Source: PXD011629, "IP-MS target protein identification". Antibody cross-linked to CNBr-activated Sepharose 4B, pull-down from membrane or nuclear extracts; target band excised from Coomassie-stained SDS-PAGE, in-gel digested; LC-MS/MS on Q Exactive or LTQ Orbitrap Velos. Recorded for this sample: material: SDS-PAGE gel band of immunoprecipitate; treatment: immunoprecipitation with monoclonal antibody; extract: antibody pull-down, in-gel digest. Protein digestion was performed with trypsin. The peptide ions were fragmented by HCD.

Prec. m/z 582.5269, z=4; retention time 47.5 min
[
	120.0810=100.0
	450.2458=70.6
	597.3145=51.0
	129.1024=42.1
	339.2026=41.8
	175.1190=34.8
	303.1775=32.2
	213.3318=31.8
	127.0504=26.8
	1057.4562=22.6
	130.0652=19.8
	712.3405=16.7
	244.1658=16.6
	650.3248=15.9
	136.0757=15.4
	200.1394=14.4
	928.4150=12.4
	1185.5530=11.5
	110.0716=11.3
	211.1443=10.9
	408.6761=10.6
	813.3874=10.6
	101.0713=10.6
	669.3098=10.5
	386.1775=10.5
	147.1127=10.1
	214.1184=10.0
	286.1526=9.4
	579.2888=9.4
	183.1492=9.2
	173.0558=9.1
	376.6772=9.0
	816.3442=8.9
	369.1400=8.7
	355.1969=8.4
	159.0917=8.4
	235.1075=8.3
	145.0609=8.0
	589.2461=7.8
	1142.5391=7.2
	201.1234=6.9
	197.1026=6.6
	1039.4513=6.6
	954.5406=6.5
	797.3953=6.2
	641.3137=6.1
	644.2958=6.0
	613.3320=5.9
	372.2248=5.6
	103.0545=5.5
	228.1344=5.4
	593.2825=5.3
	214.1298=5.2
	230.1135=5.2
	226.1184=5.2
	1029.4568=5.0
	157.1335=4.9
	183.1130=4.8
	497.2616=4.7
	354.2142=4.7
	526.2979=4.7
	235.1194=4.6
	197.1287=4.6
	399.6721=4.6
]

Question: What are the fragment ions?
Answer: 120.0810 Imm-F; 450.2458 y(3); 597.3145 y(4); 175.1190 y(1); 303.1775 y(2); 1057.4562 y(8); 712.3405 y(5); 200.1394 NI-CO internal; 928.4150 y(7); 1185.5530 y(9); 408.6761 b(7)++; 813.3874 y(6); 101.0713 Imm-Q; 669.3098 b(6); 386.1775 b(4); 214.1184 VN internal; 286.1526 y(2)-NH3; 173.0558 b(2); 816.3442 b(7); 159.0917 Imm-W; 145.0609 a(2); 1142.5391 b(10); 1039.4513 y(8)-H2O; 641.3137 y(10)-NH3++; 228.1344 NI internal; 593.2825 y(9)++; 214.1298 GR internal; 1029.4568 b(9); 497.2616 GRPW internal; 399.6721 b(7)-H2O++

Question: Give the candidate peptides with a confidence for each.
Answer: GDGRPWM(ox)VNIKEDTDFFQR
P(correct): 99%

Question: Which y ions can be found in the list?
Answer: y1, y2, y3, y4, y5, y6, y7, y8 and y9.